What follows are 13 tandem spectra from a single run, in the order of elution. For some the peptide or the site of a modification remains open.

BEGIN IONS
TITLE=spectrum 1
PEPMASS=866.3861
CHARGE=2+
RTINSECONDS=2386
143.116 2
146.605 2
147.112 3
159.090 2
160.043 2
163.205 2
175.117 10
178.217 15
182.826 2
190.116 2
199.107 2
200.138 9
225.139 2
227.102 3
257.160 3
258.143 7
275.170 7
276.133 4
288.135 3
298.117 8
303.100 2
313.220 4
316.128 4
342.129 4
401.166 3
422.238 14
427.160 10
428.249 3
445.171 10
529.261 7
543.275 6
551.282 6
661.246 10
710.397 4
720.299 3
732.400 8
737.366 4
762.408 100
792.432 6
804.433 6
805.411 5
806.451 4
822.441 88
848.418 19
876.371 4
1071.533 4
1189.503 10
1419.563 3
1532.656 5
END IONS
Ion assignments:
661.25,y5
876.37,y7 +SK
1189.50,y10 +PTD
1419.56,y12 +DD
1532.66,y13 +I
200.14,b2 +AK
313.22,b3 +I
428.25,b4 +D
543.28,b5 +D
1071.53,b10
159.09,immonium W
Best hit: AKIDDPTDSKPEDWD (leaning)

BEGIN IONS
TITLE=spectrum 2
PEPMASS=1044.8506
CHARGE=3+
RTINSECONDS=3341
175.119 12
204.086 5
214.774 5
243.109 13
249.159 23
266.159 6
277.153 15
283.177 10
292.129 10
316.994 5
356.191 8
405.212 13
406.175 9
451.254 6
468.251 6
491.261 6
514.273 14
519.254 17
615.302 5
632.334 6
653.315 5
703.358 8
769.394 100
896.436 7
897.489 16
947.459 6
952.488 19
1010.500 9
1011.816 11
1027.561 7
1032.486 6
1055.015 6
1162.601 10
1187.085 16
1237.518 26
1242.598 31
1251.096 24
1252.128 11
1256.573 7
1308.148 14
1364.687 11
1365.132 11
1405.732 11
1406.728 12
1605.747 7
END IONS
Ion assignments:
175.12,y1 +R
514.27,y5
769.39,y8 +PSA
897.49,y9 +K
1162.60,y11 +QH
1405.73,y14 +SGV
703.36,y14++
952.49,y19++
1187.09,y24++
1251.10,y25++ +Q
1364.69,y27++ +NI
277.15,b2 +IY
405.21,b3 +Q
519.25,b4 +N
632.33,b5 +I
1242.60,y25-NH3++
615.30,b5-NH3
896.44,b8-H2O
249.16,a2
491.26,a4
243.11,int QN
266.16,int HK
292.13,int YQ
356.19,int QNI
1406.73,y14 iso1
Best hit: IYQNIQD(-h2o)GSLDLNAAESGVQHKPSAPQGGR (doubtful); else IYQNIQDGSLD(-h2o)LNAAESGVQHKPSAPQGGR (doubtful)
Localization is not certain.

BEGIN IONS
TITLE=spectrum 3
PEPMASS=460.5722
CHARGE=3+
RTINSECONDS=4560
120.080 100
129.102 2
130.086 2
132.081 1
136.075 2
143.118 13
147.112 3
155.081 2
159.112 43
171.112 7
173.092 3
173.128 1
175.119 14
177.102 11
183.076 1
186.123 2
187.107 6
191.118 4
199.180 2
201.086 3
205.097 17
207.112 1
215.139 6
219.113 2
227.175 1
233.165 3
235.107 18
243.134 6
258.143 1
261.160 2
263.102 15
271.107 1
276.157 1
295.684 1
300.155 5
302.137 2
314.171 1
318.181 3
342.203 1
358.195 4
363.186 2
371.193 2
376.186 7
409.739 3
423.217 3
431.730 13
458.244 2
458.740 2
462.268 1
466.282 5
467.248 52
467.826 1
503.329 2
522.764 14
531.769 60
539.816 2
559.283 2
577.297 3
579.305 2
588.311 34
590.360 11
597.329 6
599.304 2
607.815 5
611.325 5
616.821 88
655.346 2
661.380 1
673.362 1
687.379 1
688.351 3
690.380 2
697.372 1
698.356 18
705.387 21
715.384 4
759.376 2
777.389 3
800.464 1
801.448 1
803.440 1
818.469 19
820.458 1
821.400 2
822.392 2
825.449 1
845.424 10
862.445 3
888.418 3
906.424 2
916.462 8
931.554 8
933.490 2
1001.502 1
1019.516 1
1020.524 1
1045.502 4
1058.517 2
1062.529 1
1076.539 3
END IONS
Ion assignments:
175.12,y1 +R
715.38,y6
358.20,y6++
862.45,y7 +F
431.73,y7++
933.49,y8 +A
467.25,y8++
1062.53,y9 +E
531.77,y9++
588.31,y10++ +L
616.82,y11++ +G
205.10,b2 +FG
318.18,b3 +L
611.33,y5-NH3
697.37,y6-H2O
698.36,y6-NH3
845.42,y7-NH3
423.22,y7-NH3++
916.46,y8-NH3
458.24,y8-H2O++
1045.50,y9-NH3
522.76,y9-H2O++
579.31,y10-H2O++
607.82,y11-H2O++
177.10,a2
143.12,int GL-CO
171.11,int GL
173.09,int EA-CO
183.08,int EA-H2O
191.12,int AF-CO
201.09,int EA
207.11,int FS-CO
215.14,int LE-CO
219.11,int AF
235.11,int FS
243.13,int LE
300.16,int GLE
314.17,int LEA
371.19,int GLEA
120.08,immonium F
Best hit: FGLEAFSD(-h2o)SLRR (leaning); else FGLEAFSDS(-h2o)LRR (doubtful)
Localization is not certain.
Species: Homo sapiens

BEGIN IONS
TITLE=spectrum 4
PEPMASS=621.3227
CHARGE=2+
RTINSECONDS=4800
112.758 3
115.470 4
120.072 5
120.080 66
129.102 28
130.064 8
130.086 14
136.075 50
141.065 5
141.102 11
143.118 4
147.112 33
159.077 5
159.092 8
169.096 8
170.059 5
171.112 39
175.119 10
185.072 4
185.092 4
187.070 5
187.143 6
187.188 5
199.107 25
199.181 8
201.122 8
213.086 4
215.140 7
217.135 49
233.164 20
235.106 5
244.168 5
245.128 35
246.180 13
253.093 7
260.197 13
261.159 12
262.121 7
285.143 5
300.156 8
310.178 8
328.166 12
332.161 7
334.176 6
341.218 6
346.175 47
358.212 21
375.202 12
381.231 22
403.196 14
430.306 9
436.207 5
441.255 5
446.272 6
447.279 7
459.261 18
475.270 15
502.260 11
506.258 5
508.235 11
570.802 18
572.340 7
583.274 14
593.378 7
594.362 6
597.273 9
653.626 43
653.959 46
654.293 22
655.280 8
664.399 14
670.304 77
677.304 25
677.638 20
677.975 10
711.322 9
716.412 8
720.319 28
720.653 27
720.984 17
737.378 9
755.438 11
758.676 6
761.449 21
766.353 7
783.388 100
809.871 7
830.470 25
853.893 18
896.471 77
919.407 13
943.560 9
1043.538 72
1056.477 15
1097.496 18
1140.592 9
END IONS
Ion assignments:
147.11,y1 +K
310.18,y2 +Y
583.27,y5 +GTS(fo)
670.30,y6 +S
783.39,y7 +L
896.47,y8 +L
1043.54,y9 +F
1140.59,y10 +P
570.80,y10++
199.11,b2 +TP
346.18,b3 +F
459.26,b4 +L
572.34,b5 +L
129.10,y1-H2O
130.09,y1-NH3
508.24,y4-H2O
328.17,b3-H2O
171.11,a2
141.07,int GT-H2O
159.08,int GT
201.12,int LS
217.14,int PF-CO
233.16,int FL-CO
245.13,int PF
261.16,int FL
358.21,int PFL
120.08,immonium F
136.08,immonium Y
Best hit: TPFLLSGTS(fo)YK (tentative); else TPFLLSGT(fo)SYK (doubtful)
Localization is not certain.
Species: Homo sapiens

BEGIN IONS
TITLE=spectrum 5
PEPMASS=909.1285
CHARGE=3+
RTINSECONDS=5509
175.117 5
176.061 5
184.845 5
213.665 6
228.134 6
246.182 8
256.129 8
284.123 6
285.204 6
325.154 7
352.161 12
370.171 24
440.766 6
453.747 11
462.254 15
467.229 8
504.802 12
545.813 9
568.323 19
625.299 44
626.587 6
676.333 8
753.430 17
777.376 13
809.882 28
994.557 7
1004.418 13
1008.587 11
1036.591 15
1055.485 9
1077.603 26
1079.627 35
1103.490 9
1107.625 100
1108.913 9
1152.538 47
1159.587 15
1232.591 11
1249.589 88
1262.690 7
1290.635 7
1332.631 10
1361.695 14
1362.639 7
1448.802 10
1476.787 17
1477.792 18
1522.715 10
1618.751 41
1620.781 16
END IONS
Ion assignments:
246.18,y2 +VK
676.33,y6
777.38,y7 +T
1055.49,y9 +FM
1152.54,y10 +P
1249.59,y11 +P
625.30,y11++
1618.75,y15
809.88,y15++
285.20,b2 +RK
568.32,b5 +PAD
462.25,b8++ +LQN
1036.59,b9 +L
1107.63,b10 +A
1476.79,b14
256.13,y5-H2O++
453.75,b8-NH3++
1008.59,a9
1079.63,a10
1448.80,a14
228.13,int NL
284.12,int PAD
370.17,int PGTN
1477.79,b14 iso1
Best hit: RKPADLQNLAPGTNPPFMTFD(-h2o)GEVK (doubtful)

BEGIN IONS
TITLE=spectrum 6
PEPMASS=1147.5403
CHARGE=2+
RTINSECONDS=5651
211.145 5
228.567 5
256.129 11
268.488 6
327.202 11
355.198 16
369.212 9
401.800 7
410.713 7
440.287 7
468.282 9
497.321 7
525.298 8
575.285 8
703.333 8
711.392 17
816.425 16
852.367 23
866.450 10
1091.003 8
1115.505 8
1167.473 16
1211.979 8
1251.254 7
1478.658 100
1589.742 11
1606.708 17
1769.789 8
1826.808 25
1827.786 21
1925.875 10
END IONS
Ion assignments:
852.37,y7
1167.47,y10 +AT(fo)D
1478.66,y13 +PTL
1606.71,y14 +Q
1769.79,y15 +Y
1826.81,y16 +G
1925.88,y17 +V
1091.00,y20++ +PSA
211.15,b2 +IP
369.21,b4 +SA
468.28,b5 +V
525.30,b6 +G
816.43,b8 +YQ
440.29,a5
256.13,int PSA
355.20,int PSAV
575.29,int PSAVGY
Best hit: IPSAVGYQPTLAT(fo)DMGTMQER (doubtful)

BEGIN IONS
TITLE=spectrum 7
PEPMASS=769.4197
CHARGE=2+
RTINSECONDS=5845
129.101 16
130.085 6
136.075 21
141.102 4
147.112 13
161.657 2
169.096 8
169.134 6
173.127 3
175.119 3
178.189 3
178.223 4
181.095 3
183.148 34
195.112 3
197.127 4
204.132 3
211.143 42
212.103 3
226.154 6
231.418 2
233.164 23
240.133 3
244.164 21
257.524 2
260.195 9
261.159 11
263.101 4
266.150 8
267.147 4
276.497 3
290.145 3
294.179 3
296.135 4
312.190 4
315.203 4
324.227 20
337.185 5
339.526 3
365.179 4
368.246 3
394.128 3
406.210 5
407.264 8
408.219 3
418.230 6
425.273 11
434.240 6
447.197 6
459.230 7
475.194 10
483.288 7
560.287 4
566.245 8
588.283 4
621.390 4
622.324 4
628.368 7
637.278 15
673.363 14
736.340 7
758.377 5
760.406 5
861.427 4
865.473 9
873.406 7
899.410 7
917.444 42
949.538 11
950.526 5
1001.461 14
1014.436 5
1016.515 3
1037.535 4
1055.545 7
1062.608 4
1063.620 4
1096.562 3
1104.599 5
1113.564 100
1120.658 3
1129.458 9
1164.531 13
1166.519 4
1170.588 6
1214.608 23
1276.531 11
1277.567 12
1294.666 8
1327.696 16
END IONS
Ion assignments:
175.12,y1 +R
917.44,y8
459.23,y8++
1016.52,y9 +V
1113.56,y10 +P
1214.61,y11 +T
1327.70,y12 +L
211.14,b2 +PL
324.23,b3 +L
425.27,b4 +T
621.39,b6 +PV
407.26,b4-H2O
183.15,a2
760.41,prec-H2O++
294.18,int PVP
312.19,int LTP
Best hit: PLLTPVPASENPFR (fairly confident)
Calculated monoisotopic mass: 1536.8300 Da
Species: Homo sapiens

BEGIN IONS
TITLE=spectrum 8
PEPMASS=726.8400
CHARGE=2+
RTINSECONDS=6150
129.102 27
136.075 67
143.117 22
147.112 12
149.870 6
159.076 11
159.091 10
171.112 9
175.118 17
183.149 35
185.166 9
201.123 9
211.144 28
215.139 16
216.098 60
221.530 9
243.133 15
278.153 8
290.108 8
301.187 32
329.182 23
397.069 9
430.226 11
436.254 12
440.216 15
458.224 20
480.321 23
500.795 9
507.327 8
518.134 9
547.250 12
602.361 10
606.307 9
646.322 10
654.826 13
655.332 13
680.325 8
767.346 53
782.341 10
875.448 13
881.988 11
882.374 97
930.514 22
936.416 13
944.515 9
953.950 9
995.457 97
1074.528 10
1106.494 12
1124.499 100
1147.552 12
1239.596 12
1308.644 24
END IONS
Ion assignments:
175.12,y1 +R
767.35,y7
882.37,y8 +D
995.46,y9 +I
1124.50,y10 +E
159.08,b2 +TG
216.10,b3 +G
329.18,b4 +L
458.22,b5 +E
1106.49,y10-H2O
440.22,b5-H2O
301.19,a4
430.23,a5
143.12,int GL-CO
171.11,int GL
215.14,int LE-CO
243.13,int LE
Best hit: TGGLEIDSD(-h2o)FGGFR (leaning)

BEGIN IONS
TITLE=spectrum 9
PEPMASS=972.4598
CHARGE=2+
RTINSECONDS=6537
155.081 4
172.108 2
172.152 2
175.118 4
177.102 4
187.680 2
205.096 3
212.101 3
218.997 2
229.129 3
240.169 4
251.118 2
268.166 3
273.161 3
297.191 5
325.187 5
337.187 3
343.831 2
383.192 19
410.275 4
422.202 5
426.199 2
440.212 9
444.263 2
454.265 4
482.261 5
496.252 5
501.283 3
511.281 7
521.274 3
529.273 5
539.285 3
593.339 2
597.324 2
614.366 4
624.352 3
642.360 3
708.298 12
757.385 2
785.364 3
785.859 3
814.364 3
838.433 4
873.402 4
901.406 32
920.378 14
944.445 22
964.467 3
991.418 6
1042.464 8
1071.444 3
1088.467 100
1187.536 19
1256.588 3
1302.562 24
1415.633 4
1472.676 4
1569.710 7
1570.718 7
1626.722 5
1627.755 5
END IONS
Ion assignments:
175.12,y1 +R
708.30,y6
920.38,y8 +PD
991.42,y9 +A
1088.47,y10 +P
1187.54,y11 +V
1302.56,y12 +D
1415.63,y13 +I
1472.68,y14 +G
1569.71,y15 +P
785.36,y15++
1626.72,y16 +G
205.10,b2 +GF
529.27,b6
642.36,b7 +I
757.39,b8 +D
1071.44,y10-NH3
624.35,b7-H2O
838.43,b9-H2O
177.10,a2
501.28,a6
614.37,a7
155.08,int GP
212.10,int GPG
268.17,int IGP
325.19,int IGPG
383.19,int PGID
482.26,int PGIDV
785.86,y15++ iso1
1570.72,y15 iso1
Best hit: GFIGPGIDVPAPDMS(fo)TGER (tentative); else GFIGPGIDVPAPDMST(fo)GER (doubtful)
Localization is not certain.
Species: Homo sapiens

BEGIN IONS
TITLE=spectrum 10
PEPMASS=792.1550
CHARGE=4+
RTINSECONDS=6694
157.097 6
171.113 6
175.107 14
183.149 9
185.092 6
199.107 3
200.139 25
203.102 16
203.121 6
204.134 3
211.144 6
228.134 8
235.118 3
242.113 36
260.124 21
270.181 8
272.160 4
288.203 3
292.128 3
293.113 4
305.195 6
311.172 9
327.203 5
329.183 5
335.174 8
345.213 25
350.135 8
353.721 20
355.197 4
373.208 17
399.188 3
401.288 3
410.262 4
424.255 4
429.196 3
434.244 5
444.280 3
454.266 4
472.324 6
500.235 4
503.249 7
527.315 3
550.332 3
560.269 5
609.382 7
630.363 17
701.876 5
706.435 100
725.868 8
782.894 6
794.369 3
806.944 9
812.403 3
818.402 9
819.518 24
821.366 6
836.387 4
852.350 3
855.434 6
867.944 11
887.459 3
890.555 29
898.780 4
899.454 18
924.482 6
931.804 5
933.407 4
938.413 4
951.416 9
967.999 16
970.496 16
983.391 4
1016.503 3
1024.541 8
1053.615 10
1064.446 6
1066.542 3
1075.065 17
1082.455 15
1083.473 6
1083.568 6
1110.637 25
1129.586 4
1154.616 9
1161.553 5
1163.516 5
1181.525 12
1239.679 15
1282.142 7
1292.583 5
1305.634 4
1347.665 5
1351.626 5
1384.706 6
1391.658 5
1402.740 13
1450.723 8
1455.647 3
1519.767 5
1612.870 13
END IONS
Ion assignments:
288.20,y2 +LR
401.29,y3 +I
472.32,y4 +A
609.38,y5 +H
305.20,y5++
706.44,y6 +P
353.72,y6++
819.52,y7 +L
410.26,y7++
890.56,y8 +A
1053.62,y9 +Y
527.32,y9++
1110.64,y10 +G
1239.68,y11 +E
1402.74,y12 +Y
701.88,y12++
1612.87,y14 +PI
806.94,y14++
1282.14,y24++
931.80,y26+++ +VM
203.10,b2 +TT
260.12,b3 +G
373.21,b4 +I
185.09,b2-H2O
242.11,b3-H2O
355.20,b4-H2O
454.27,b5-H2O
175.11,a2
345.21,a4
157.10,int GV
171.11,int GI
183.15,int PI-CO
211.14,int PI
235.12,int PH
270.18,int GIV
272.16,int TGI
292.13,int GYA
293.11,int YE
350.14,int YEG
503.25,int PIYE
560.27,int PIYEG
Best hit: TTGIVMD(-h2o)SGDGVTHTVPIYEGYALPHAILR (doubtful); else TTGIVMDSGD(-h2o)GVTHTVPIYEGYALPHAILR (doubtful); else TTGIVMDSGDGVTHT(-h2o)VPIYEGYALPHAILR (doubtful); else TTGIVMDSGDGVT(-h2o)HTVPIYEGYALPHAILR (doubtful)
Localization is not certain.

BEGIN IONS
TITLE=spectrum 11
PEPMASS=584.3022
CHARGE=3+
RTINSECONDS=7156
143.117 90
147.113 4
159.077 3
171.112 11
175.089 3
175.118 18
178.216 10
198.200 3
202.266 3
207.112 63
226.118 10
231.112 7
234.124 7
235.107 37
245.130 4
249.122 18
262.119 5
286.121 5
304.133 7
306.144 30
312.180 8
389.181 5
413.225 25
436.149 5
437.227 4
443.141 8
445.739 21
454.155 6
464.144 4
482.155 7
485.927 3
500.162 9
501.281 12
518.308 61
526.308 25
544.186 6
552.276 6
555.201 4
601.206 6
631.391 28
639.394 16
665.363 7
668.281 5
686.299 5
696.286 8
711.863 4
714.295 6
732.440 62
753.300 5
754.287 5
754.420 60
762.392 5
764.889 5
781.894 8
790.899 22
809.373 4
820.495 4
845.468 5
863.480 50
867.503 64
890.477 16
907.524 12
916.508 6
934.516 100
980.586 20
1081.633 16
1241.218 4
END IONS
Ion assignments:
175.12,y1 +R
312.18,y2 +H
413.23,y3 +T
526.31,y4 +I
639.39,y5 +I
754.42,y6 +D
867.50,y7 +I
980.59,y8 +I
1081.63,y9 +T
711.86,y12++ +D(-h2o)ED
762.39,y13++ +T
790.90,y14++ +G
171.11,b2 +GL
781.89,y14-H2O++
753.30,b8-H2O
143.12,a2
443.14,int TD(-h2o)ED
Best hit: GLGTD(-h2o)EDTIIDIITHR (tentative); else GLGTDED(-h2o)TIIDIITHR (tentative)
Localization is not certain.
Species: Homo sapiens

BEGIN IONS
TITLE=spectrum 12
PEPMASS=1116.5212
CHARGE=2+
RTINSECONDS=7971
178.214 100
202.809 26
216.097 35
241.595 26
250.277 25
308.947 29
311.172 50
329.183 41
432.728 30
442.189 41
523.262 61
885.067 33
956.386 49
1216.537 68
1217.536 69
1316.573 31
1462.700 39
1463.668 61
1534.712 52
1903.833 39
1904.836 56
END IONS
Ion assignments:
523.26,y5
956.39,y9
1216.54,y11 +FI
216.10,b2 +QS
329.18,b3 +L
311.17,b3-H2O
442.19,int PASN(deam)A
1217.54,y11 iso1
Best hit: QSLPASN(deam)AFVFITGC(cam)DSGFGR (doubtful)

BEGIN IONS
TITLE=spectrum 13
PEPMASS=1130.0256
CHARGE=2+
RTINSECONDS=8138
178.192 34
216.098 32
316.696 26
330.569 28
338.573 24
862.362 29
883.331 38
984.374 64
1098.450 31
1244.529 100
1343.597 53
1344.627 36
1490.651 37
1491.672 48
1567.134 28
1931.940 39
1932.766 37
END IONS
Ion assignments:
883.33,y8
984.37,y9 +T
1244.53,y11 +FI
1343.60,y12 +V
1490.65,y13 +F
216.10,b2 +QS
Best hit: QSLPASNAFVFITGC(cam)DS(fo)GFGR (doubtful)

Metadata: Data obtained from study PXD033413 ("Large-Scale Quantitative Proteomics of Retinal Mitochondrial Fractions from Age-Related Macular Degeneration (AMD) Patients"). The origin of the sample is Homo sapiens. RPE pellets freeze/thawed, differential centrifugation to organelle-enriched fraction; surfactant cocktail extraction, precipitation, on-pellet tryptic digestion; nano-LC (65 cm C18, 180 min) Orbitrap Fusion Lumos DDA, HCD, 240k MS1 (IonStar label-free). Conditions of this sample: material: retinal pigment epithelium, organelle-enriched fraction; clinical group: early AMD (Minnesota Grading System stage 2). The peptides result from digestion with trypsin. Mass spectrometer: Orbitrap Fusion Lumos.